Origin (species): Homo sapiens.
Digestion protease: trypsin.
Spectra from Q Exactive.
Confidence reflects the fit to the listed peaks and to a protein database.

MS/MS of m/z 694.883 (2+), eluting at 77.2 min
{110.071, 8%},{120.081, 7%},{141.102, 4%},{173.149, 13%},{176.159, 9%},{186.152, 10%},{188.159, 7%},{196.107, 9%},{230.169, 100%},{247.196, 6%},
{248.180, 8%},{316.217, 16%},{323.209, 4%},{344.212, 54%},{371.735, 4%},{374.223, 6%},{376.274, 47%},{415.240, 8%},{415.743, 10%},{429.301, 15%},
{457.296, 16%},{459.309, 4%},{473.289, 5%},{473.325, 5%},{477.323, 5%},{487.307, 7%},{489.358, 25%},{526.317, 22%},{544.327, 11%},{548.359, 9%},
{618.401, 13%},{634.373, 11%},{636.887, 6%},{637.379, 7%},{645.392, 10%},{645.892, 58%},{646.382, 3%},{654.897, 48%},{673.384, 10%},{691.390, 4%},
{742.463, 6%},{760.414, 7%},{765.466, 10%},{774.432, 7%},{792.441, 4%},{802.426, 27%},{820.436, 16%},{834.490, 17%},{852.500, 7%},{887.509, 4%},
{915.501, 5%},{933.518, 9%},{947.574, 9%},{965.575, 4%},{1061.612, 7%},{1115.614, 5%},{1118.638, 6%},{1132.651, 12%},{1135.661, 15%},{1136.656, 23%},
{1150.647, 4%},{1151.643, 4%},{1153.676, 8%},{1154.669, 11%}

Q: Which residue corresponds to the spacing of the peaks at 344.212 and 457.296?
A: A gap of 113.084 fits leucine or isoleucine (L/I), residue mass 113.084.

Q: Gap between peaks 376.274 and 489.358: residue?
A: A difference of 113.084 is observed; it matches leucine or isoleucine (L/I), residue mass 113.084.

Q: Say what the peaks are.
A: 120.081 [imm F]; 230.169 [intact tag]; 316.217 [a1]; 344.212 [b1]; 376.274 [y1]; 429.301 [a2]; 457.296 [b2]; 489.358 [y2]; 526.317 [b3-H3PO4]; 618.401 [y3]; 645.892 [parent-H3PO4^2+]; 673.384 [b4-H3PO4]; 765.466 [y4]; 802.426 [b5-H3PO4]; 834.490 [y5-H3PO4]; 947.574 [y6-H3PO4]

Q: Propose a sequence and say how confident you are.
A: (tmt)-NLS(ph)FEIK(tmt) (prob. 99%)

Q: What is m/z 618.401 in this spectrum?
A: m/z 618.401 is y3: the last 3 residues (EIK), charge 1+.

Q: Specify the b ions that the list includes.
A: b1 and b2.

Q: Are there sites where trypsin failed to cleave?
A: None present.

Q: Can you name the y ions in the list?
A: y1, y2, y3 and y4.